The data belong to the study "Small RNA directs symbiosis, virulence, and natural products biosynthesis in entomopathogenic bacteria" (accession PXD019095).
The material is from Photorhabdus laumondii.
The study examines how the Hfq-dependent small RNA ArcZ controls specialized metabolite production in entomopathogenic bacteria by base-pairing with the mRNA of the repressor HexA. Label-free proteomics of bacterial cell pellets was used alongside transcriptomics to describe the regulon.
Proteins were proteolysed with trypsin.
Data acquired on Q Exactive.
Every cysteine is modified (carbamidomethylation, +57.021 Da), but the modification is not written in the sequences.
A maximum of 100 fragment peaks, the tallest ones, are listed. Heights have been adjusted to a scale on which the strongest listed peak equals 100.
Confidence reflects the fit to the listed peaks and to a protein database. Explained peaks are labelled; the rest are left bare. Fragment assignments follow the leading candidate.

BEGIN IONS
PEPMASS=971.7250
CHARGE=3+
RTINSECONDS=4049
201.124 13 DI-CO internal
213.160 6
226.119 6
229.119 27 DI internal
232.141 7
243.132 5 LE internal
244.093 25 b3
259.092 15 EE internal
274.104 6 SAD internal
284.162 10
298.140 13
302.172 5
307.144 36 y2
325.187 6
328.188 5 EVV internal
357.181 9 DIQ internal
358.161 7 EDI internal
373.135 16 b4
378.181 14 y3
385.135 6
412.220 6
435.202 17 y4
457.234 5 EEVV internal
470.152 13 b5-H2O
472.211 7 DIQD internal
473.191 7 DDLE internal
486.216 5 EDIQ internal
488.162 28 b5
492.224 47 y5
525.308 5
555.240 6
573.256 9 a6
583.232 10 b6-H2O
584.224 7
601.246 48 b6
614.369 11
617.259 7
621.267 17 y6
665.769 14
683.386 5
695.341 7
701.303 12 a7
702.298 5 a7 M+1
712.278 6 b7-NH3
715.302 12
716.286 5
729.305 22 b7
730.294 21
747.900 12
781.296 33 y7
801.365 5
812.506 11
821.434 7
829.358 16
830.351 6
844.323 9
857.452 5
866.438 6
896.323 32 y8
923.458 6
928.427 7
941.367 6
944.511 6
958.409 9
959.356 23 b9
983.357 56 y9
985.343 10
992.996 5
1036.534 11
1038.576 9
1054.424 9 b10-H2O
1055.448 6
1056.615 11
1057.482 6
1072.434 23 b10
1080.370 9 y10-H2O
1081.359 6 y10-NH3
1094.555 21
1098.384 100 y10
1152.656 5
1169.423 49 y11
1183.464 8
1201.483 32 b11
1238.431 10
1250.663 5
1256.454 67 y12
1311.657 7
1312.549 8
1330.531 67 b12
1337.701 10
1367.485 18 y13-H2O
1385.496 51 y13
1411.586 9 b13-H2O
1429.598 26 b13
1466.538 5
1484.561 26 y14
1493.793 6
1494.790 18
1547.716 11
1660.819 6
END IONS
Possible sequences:
1) DGAEDIQDDLEEVVESADSDCEGGACK - 0.99
Formula: C113H177N31O55S2
Backbone bonds with an ion: 22 of 26
Measured neutral mass: 2912.153 Da
Residues the ladder does not order: D1-A3, C26-K27